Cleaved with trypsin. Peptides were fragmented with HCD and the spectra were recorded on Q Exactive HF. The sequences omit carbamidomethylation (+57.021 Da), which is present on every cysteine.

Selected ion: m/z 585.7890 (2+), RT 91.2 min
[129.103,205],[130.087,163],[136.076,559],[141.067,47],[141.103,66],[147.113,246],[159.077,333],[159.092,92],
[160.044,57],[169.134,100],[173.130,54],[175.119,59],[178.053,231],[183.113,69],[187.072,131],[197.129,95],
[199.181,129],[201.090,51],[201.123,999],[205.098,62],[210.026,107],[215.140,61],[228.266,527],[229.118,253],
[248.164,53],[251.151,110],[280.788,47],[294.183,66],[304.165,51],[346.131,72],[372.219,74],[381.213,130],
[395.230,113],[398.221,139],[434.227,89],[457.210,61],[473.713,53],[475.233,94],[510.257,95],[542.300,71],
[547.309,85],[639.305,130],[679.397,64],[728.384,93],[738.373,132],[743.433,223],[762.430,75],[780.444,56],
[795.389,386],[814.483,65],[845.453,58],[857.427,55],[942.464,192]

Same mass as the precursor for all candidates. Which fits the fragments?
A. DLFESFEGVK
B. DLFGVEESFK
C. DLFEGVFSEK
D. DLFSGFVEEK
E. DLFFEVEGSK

B, namely DLFGVEESFK. Totals of matched b and y ions: 4 for A, 9 for B, 5 for C, 4 for D and 4 for E.

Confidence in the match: very strong, 99%
Ions assigned:
a2 201.123
y7 795.389
b2 229.118
y1 147.113
y1-H2O 129.103
y8 942.464
y1-NH3 130.087
y6 738.373
y5 639.305
y3 381.213
y4 510.257
y2 294.183
int FGV 304.165